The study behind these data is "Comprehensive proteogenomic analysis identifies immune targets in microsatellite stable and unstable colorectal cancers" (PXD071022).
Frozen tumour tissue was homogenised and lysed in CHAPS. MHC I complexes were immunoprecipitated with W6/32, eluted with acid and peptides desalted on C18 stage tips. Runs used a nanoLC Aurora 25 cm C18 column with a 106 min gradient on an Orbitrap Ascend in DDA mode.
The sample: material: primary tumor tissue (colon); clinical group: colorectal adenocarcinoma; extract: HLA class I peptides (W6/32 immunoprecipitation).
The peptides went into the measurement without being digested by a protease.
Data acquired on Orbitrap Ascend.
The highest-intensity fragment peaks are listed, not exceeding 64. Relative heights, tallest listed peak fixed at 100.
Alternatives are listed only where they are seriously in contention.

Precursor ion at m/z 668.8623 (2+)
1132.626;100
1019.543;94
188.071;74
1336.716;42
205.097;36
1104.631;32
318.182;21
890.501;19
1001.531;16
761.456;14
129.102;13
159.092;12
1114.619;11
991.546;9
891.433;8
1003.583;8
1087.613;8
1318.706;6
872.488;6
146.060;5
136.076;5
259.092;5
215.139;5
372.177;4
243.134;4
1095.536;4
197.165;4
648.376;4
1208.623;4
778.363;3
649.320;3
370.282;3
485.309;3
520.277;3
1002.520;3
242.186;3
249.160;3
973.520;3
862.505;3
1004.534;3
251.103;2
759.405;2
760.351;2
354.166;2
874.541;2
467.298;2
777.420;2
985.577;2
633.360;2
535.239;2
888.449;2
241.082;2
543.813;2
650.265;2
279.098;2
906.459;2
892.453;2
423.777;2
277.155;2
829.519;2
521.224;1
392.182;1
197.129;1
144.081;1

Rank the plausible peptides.
KIKDYLEELW (0.99)

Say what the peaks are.
1132.626 → b9
1019.543 → b8
1336.716 → parent
205.097 → y1
1104.631 → a9
318.182 → y2
890.501 → b7
1001.531 → b8-H2O
761.456 → b6
159.092 → imm W
1114.619 → b9-H2O
991.546 → a8
872.488 → b7-H2O
136.076 → imm Y
259.092 → int(EE)
215.139 → int(LE-CO)
372.177 → int(LEE)
243.134 → int(LE)
1095.536 → y8
648.376 → b5
1208.623 → y9
370.282 → b3
485.309 → b4
520.277 → int(IKDY)
1002.520 → b8-NH3
242.186 → b2
249.160 → int(YL-CO)
862.505 → a7
251.103 → int(DY-CO)
354.166 → int(LEE-H2O)
467.298 → b4-H2O
535.239 → int(YLEE)
241.082 → int(EE-H2O)
279.098 → int(DY)
277.155 → int(YL)
521.224 → int(DYLE)
392.182 → int(DYL)

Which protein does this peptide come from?
E3 ubiquitin-protein ligase RNF213 (RNF213, Q63HN8), residues 3714 to 3723.